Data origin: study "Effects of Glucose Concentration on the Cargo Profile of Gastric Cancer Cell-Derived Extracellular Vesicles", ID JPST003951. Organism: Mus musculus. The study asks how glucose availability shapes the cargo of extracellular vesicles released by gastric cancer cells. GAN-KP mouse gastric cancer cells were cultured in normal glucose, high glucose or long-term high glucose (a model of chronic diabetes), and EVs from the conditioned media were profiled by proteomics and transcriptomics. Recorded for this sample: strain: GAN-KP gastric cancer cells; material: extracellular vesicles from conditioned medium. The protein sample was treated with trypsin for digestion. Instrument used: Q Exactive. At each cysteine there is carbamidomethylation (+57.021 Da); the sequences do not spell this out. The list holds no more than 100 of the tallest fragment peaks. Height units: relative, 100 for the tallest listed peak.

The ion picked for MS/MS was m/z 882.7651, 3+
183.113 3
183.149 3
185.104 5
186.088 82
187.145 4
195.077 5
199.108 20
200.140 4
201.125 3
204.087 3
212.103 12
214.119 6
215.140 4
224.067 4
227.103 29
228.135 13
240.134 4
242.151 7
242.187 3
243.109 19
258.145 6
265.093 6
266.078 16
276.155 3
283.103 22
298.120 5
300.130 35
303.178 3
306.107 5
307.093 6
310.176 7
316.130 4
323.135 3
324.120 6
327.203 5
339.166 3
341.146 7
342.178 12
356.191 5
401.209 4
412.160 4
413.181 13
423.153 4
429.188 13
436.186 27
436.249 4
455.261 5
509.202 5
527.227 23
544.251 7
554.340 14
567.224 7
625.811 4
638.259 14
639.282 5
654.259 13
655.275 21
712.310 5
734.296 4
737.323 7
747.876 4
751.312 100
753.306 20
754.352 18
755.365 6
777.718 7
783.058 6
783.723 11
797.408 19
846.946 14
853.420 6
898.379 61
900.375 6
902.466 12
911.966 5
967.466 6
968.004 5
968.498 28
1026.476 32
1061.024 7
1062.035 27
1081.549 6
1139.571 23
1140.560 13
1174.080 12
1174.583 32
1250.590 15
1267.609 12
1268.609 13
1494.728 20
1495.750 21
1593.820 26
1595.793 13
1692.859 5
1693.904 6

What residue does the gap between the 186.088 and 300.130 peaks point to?
Observed 114.042, residue mass 114.043, matched to asparagine (N).

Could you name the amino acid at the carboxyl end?
Lysine, i.e. K.

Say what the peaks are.
b2+: 186.088
PE-CO internal: 199.108
QV-CO internal: 200.140
NP internal: 212.103
VN internal: 214.119
PE internal: 227.103
QV internal: 228.135
LQ internal: 242.151
IK internal: 242.187
NQ internal: 243.109
y2-H2O+: 258.145
y2+: 276.155
b3-NH3+: 283.103
EW-H2O internal: 298.120
b3+: 300.130
EW internal: 316.130
NPE-H2O internal: 323.135
QVV internal: 327.203
NPE internal: 341.146
NQV internal: 342.178
NLQ internal: 356.191
PEW internal: 413.181
WNQ internal: 429.188
y3+: 436.186
VNLQ internal: 455.261
b5-NH3+: 509.202
NPEW internal: 527.227
y4+: 567.224
y5+: 654.259
b6+: 712.310
y6-NH3+: 734.296
y12++: 747.876
y6+: 751.312
PEWNQV internal: 754.352
y19+++: 783.058
y13++: 797.408
y14++: 846.946
y7+: 898.379
y15-NH3++: 902.466
y16++: 968.004
y8+: 1026.476
y17++: 1061.024
y9+: 1139.571
y19++: 1174.080
b21++: 1250.590
y10+: 1267.609
y10+ 13C: 1268.609
y12+: 1494.728
y13+: 1593.820
y14+: 1692.859

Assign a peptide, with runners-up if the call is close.
1. NANPEWNQVVNLQIKFPSMCEK: 0.99